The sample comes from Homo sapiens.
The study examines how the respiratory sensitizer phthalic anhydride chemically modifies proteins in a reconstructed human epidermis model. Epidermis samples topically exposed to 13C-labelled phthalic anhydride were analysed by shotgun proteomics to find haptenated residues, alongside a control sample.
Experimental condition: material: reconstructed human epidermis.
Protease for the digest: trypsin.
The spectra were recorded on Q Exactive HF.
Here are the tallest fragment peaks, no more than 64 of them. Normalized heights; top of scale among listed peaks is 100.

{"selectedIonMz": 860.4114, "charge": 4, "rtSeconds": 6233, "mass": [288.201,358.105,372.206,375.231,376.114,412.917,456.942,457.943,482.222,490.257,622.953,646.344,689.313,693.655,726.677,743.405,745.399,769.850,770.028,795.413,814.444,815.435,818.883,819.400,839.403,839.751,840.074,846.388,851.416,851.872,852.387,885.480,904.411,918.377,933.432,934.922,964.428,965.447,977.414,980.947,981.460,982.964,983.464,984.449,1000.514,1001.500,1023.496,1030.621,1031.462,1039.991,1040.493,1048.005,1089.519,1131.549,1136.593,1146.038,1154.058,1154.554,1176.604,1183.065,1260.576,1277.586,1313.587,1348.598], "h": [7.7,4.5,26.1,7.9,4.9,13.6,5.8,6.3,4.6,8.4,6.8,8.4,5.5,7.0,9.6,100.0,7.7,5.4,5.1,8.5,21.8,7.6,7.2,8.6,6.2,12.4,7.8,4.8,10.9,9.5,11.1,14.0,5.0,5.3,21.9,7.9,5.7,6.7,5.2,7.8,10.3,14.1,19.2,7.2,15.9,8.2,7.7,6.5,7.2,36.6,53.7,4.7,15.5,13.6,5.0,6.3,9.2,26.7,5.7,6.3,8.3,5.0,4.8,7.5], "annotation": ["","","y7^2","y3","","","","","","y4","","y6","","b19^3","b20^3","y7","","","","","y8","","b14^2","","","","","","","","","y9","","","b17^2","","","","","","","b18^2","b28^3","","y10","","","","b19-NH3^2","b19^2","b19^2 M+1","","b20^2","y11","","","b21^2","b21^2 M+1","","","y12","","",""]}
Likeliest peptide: KNHEEEMNALRGQVGGDVNVEMDAAPGVDLSR picked at isotope +1 - 50% or KNHEEEMLALRGQTGGDVNVEMDAAPGVDLSR - 40%
The fragments do not clearly separate these candidates.
Precursor neutral mass: 3437.616 Da (M+1 peak)